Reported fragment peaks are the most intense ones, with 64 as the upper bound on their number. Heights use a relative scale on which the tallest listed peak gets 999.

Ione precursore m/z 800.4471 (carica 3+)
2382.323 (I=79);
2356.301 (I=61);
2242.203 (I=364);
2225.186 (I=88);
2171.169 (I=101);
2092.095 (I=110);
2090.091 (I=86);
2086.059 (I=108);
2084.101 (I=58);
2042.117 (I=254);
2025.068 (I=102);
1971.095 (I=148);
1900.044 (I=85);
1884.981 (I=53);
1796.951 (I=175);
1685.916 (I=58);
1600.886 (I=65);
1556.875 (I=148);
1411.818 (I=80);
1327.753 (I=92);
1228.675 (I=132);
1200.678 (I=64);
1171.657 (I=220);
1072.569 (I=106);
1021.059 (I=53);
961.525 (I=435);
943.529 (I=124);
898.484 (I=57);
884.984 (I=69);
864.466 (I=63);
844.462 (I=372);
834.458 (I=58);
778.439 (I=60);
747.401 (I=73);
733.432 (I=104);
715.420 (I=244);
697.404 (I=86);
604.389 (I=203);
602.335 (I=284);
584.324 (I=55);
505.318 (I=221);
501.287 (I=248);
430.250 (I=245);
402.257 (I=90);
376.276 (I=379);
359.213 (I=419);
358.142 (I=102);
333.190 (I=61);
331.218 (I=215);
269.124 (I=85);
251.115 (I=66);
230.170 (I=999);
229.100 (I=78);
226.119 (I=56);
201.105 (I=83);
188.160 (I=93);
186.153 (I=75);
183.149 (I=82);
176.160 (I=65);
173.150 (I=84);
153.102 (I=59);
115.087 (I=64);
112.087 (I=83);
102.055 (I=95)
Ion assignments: 376.276 (y1), 505.318 (y2), 604.389 (y3), 733.432 (y4), 864.466 (y5), 961.525 (y6), 1171.657 (y8), 1327.753 (y9), 778.439 (y11++), 1021.059 (y16++), 359.213 (b1), 430.250 (b2), 501.287 (b3), 602.335 (b4), 715.420 (b5), 844.462 (b6), 943.529 (b7), 1072.569 (b8), 1228.675 (b9), 898.484 (b14++), 584.324 (b4-H2O), 697.404 (b5-H2O), 331.218 (a1), 402.257 (a2), 1200.678 (a9), 201.105 (internal-PM-CO), 229.100 (internal-PM), 358.142 (internal-PME), 102.055 (immonium E), 112.087 (immonium R-NH3), 230.170 (intact tag)
Ranked matches:
1. [+229.1629]-EAATLEVERPLPMEVEK[+229.1629] (confidence 99%)
Formula: C100[13C]8H181N23[15N]2O33S | Calculated monoisotopic mass: 2398.3183 Da | Precursor error: +0.5 ppm | Intensity explained: 65% | Bond coverage: 15 of 16 | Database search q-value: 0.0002 | From protein: Hepatoma-derived growth factor (HDGF, P51858) | Residues: 181-197 | Protein's organism: Homo sapiens | Neutral mass: 2398.319 Da

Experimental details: The sample material stems from Homo sapiens. Experimental condition: material: secretome (cell culture supernatant). The proteins were cleaved with trypsin. Instrument of acquisition: Q Exactive.